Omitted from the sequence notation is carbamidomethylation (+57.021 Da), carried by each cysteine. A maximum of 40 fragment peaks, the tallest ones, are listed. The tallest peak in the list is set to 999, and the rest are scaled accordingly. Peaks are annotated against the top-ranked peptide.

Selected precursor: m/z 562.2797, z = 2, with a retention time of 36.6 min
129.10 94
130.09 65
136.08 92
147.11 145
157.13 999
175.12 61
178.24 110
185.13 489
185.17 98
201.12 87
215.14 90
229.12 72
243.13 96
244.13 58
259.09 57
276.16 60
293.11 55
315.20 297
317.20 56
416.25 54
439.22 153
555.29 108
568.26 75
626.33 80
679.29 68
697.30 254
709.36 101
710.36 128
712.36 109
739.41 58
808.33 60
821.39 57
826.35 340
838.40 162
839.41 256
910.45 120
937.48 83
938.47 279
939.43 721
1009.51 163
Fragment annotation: 147.11 [y1] | 276.16 [y2] | 439.22 [y3] | 568.26 [y4] | 697.30 [y5] | 826.35 [y6] | 939.43 [y7] | 185.13 [b2] | 129.10 [y1-H2O] | 130.09 [y1-NH3] | 679.29 [y5-H2O] | 808.33 [y6-H2O] | 157.13 [a2] | 215.14 [int LE-CO] | 243.13 [int LE] | 259.09 [int EE] | 293.11 [int EY] | 136.08 [immonium Y]
Matches:
1) AILEEEYEK, 99%
Elemental formula: C50H78N10O19
Calculated monoisotopic mass: 1122.5445 Da
Share of listed intensity explained: 60%
Backbone bonds with an ion: 7 of 8
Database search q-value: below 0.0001
Observed mass: 1122.545 Da

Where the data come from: Taxon: Moorella thermoacetica ATCC 39073. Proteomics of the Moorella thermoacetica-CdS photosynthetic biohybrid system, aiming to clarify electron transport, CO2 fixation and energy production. Sample conditions: strain: ATCC 39073. Digestion: trypsin. Measured on Orbitrap Fusion Lumos (HCD).